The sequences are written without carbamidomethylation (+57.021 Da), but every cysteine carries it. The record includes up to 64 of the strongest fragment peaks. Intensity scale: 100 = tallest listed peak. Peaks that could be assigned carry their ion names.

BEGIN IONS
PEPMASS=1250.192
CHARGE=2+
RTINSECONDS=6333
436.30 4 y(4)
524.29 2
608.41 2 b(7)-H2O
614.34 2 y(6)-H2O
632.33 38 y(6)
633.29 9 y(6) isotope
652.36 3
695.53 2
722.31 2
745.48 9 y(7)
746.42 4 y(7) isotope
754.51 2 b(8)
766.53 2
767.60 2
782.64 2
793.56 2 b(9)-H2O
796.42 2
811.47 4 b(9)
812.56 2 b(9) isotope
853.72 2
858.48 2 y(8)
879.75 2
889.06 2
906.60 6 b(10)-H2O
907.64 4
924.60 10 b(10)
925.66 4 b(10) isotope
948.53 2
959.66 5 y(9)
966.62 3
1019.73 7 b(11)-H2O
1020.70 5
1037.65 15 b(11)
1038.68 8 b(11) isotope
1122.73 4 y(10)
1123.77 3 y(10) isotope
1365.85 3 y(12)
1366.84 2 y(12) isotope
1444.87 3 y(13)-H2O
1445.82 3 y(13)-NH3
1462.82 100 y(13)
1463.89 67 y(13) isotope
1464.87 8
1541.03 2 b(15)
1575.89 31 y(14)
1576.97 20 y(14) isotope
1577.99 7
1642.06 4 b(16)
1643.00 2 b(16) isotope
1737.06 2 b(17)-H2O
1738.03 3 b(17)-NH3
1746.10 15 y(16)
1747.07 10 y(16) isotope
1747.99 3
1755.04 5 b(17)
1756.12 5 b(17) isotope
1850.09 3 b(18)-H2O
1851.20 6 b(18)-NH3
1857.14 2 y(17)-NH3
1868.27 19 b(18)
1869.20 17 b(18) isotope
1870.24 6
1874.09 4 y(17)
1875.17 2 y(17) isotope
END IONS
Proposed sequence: LLAASGLQGLLPNEYTLLPVSSDK
Estimated confidence: 99%
Modifications: none
Elemental formula: C113H187N27O36
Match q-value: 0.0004
Observed mass: 2498.369 Da

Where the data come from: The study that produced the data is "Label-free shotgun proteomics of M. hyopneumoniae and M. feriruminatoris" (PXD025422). Species listed for the study: Mesomycoplasma hyopneumoniae 232 and Mycoplasma feriruminatoris. The proteins underwent trypsin digestion. The spectra come from LTQ Orbitrap Velos, and fragmentation was by CID. Fragment tolerance: 0.5 m/z.